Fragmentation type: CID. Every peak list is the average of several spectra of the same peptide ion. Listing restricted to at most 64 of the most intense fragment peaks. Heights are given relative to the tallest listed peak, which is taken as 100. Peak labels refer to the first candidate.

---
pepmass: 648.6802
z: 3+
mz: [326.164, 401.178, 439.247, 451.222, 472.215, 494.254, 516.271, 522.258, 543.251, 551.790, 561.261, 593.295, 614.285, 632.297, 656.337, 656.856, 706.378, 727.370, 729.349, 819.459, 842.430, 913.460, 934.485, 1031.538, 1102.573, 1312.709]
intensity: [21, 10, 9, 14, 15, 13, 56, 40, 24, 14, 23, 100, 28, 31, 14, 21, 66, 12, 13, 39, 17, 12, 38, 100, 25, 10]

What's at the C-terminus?
R (arginine).

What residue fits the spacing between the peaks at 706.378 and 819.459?
The residue matching the gap of 113.081 is leucine or isoleucine (L/I), residue mass 113.084.

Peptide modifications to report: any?
No, nothing to report.

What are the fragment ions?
{"326.164": "internal PDL", "401.178": "b4-H2O", "439.247": "internal PDLL", "451.222": "y3", "472.215": "b5-H2O", "494.254": "internal PLAPD", "516.271": "y9²⁺", "522.258": "y4", "543.251": "b6-H2O", "551.790": "y10²⁺", "561.261": "b6", "593.295": "y5", "614.285": "b7-H2O", "632.297": "b7", "656.856": "y12²⁺", "706.378": "y6", "729.349": "b8", "819.459": "y7", "842.430": "b9", "913.460": "b10", "934.485": "y8", "1031.538": "y9", "1102.573": "y10", "1312.709": "y12"}

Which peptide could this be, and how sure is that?
SVMTAAAPLAPDLLAAFER [0.99]

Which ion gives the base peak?
Peak at m/z 593.295, assigned y5: the last 5 residues (AAFER), charge 1+.

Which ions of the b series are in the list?
b6, b7, b8, b9 and b10.